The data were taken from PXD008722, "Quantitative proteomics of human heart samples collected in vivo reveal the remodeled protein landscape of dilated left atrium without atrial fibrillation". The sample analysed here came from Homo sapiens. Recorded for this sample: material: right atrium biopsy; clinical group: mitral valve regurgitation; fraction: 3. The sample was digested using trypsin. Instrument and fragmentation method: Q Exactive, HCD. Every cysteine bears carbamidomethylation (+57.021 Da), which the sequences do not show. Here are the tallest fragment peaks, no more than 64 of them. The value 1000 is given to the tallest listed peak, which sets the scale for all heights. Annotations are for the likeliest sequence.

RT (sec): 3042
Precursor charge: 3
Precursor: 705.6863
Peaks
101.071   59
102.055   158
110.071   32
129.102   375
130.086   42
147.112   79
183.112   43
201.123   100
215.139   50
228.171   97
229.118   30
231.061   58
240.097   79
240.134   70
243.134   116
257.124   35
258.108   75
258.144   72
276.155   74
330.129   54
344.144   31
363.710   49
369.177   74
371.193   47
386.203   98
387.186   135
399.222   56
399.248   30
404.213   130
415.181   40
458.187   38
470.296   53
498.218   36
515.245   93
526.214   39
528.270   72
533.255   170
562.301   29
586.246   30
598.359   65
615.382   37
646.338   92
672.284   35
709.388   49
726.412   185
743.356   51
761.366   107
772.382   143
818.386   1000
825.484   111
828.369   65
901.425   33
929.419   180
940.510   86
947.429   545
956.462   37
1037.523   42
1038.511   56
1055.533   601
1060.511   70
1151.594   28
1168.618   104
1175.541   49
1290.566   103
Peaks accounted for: y1 147.11 | y2 276.16 | y3 404.21 | y4 533.26 | y5 646.34 | y6 761.37 | y7 818.39 | y8 947.43 | y9 1060.51 | y10 1175.54 | y11 1290.57 | b2 228.17 | b4 470.30 | b5 598.36 | b6 726.41 | b6²⁺ 363.71 | b7 825.48 | b8 940.51 | b9 1055.53 | b9²⁺ 528.27 | b10 1168.62 | y1-H2O 129.10 | y1-NH3 130.09 | y2-H2O 258.14 | y3-H2O 386.20 | y3-NH3 387.19 | y4-H2O 515.25 | y6-H2O 743.36 | y8-H2O 929.42 | b6-NH3 709.39 | b9-H2O 1037.52 | b9-NH3 1038.51 | b10-NH3 1151.59 | internal-DL-CO 201.12 | internal-LE-CO 215.14 | internal-DL 229.12 | internal-DD 231.06 | internal-EQ-H2O 240.10 | internal-LE 243.13 | internal-QQ 257.12 | internal-EQ 258.11 | internal-VDD 330.13 | internal-DDL 344.14 | internal-LEQ 371.19 | internal-DLEG 415.18 | internal-QVDD 458.19 | Imm-Q 101.07 | Imm-E 102.06
Leading candidate: VKLEQQVDDLEGS(+27.99)LEQEK - 90%
Modifications: formylation on S13 | Formula: C89H147N23O36 | Theoretical neutral mass: 2114.0379 Da | Neutral mass: 2114.037 Da